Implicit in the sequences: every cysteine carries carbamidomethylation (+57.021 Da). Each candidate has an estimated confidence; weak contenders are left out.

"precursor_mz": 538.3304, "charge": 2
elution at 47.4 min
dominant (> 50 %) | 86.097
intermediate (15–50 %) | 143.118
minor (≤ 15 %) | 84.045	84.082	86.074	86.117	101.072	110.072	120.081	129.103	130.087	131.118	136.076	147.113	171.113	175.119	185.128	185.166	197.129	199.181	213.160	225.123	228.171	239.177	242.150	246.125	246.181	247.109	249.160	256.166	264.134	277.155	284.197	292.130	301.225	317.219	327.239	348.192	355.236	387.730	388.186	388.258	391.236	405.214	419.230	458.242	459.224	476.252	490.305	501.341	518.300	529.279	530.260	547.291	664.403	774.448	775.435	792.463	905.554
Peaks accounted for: 147.113 is y1 | 246.181 is y2 | 317.219 is y3 | 388.258 is y4 | 501.341 is y5 | 664.403 is y6 | 792.463 is y7 | 905.554 is y8 | 171.113 is b2 | 284.197 is b3 | 129.103 is y1-H2O | 130.087 is y1-NH3 | 228.171 is y2-H2O | 775.435 is y7-NH3 | 143.118 is a2 | 185.128 is internal-LA | 242.150 is internal-LQ | 249.160 is internal-YL-CO | 256.166 is internal-LAA | 264.134 is internal-QY-CO | 277.155 is internal-YL | 292.130 is internal-QY | 348.192 is internal-YLA | 355.236 is internal-LLQ | 405.214 is internal-LQY | 419.230 is internal-YLAA | 476.252 is internal-QYLA | 518.300 is internal-LLQY | 84.045 is Q-NH3 immonium | 84.082 is K-NH3 immonium | 86.097 is L/I immonium | 101.072 is Q immonium | 136.076 is Y immonium
Leading candidate: GLLQYLAAVK
ID confidence: 0.99
PTMs: none; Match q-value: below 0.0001; Source protein: Cytosolic carboxypeptidase 1 (AGTPBP1, Q9UPW5); Taxon: Homo sapiens; Precursor neutral mass: 1074.646 Da; Order taken from the database: G1-L2

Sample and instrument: The sample was sourced from Homo sapiens. Sample conditions: strain: Flp-In T-REx HEK293; material: cell lysate; genotype: stable expression of EGFP-CALCOCO1; treatment: bait: EGFP-CALCOCO1; extract: GFP immunoprecipitate. Digestion of the proteins employed trypsin. The instrument in this experiment was Q Exactive; ions were fragmented by HCD.